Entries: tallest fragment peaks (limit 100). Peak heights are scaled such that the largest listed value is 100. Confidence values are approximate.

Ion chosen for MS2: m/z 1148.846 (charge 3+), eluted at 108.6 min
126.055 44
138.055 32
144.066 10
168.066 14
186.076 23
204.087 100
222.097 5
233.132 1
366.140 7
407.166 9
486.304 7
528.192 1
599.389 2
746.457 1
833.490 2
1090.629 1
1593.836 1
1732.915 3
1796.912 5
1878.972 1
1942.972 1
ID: M[Oxidation]IEN[Glycan:HexNAc6Hex3Fuc1]GSLSFLPTLR 0.90
Theoretical neutral mass: 3443.5158 Da; Explained intensity: 77%; Bonds covered: 5 of 13; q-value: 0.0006; Protein: Biglycan (BGN, P21810); Protein positions: 267-280; Protein's organism: Homo sapiens; Neutral mass: 3443.516 Da
Explained peaks: 138.055 (HexNAc fragment), 144.066 (HexNAc fragment), 168.066 (HexNAc-2H2O), 186.076 (HexNAc-H2O), 204.087 (HexNAc), 233.132 (a(2)), 366.140 (HexHexNAc), 486.304 (y(4)), 528.192 (Hex2HexNAc), 599.389 (y(5)), 746.457 (y(6)), 833.490 (y(7)), 1090.629 (y(10)), 1593.836 (Y0), 1796.912 (Y1), 1942.972 (Y1+Fuc)

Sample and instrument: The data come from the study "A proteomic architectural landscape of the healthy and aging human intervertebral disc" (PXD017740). Organism(s): Homo sapiens. The sample: material: intervertebral disc; extract: 4M guanidine hydrochloride extract, tryptic peptides; fraction: high pH reversed-phase fraction 2. Proteins were digested with trypsin. Precursors were fragmented using HCD; instrument: Orbitrap Fusion Lumos.